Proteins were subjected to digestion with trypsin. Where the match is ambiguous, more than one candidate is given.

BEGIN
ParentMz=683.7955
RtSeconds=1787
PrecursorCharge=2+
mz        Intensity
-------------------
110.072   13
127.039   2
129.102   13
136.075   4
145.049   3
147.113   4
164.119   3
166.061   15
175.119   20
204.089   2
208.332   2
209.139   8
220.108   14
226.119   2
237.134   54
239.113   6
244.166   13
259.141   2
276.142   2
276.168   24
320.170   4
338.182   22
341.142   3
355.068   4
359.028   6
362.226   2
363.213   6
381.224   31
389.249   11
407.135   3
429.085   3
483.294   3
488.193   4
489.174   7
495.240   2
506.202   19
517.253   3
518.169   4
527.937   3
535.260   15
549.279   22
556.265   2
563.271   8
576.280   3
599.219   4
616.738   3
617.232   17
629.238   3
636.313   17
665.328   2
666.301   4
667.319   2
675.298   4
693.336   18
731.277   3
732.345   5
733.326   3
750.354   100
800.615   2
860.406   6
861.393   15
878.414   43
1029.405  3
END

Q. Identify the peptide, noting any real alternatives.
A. VHTC(triox)QGGSC(cam)ITR - fairly confident, 90%

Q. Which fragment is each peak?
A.
| m/z | ion |
|---|---|
| 175.12 | y1+ |
| 276.17 | y2+ |
| 389.25 | y3+ |
| 549.28 | y4+ |
| 636.31 | y5+ |
| 693.34 | y6+ |
| 750.35 | y7+ |
| 878.41 | y8+ |
| 1029.41 | y9+ |
| 237.13 | b2+ |
| 338.18 | b3+ |
| 489.17 | b4+ |
| 617.23 | b5+ |
| 731.28 | b7+ |
| 259.14 | y2-NH3+ |
| 732.35 | y7-H2O+ |
| 733.33 | y7-NH3+ |
| 860.41 | y8-H2O+ |
| 861.39 | y8-NH3+ |
| 506.20 | y9-H2O++ |
| 320.17 | b3-H2O+ |
| 599.22 | b5-H2O+ |
| 209.14 | a2+ |
| 239.11 | internal HT |
| 518.17 | internal HTC(triox)Q |
| 110.07 | imm(H) |

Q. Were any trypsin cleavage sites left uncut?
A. No.

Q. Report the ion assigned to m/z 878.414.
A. For m/z 878.414, the assignment is y8+: the last 8 residues (QGGSCITR), charge 1+.

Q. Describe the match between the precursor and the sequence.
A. theoretical_mz=683.7955; error=-0.1 ppm.